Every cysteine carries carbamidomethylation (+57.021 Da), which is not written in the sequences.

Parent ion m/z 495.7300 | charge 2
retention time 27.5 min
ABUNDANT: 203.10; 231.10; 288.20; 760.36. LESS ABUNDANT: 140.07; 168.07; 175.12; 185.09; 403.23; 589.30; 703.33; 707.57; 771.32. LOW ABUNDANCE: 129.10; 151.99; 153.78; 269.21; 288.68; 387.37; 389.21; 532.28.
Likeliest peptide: TEGNGEDLR
Chance of being right: 99%
Error: +4.1 ppm; Share of listed intensity explained: 82%; Cleavages seen: 7 of 8; From protein: RWD domain-containing protein 2A (RWDD2A, Q9UIY3); Protein positions: 229-237; Precursor neutral mass: 989.445 Da
Peak assignments: 175.12: y1+; 203.10: a2+; 231.10: b2+; 288.20: y2+; 403.23: y3+; 532.28: y4+; 589.30: y5+; 703.33: y6+; 760.36: y7+

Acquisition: Biological source: Homo sapiens. MS2 fragmentation method: HCD.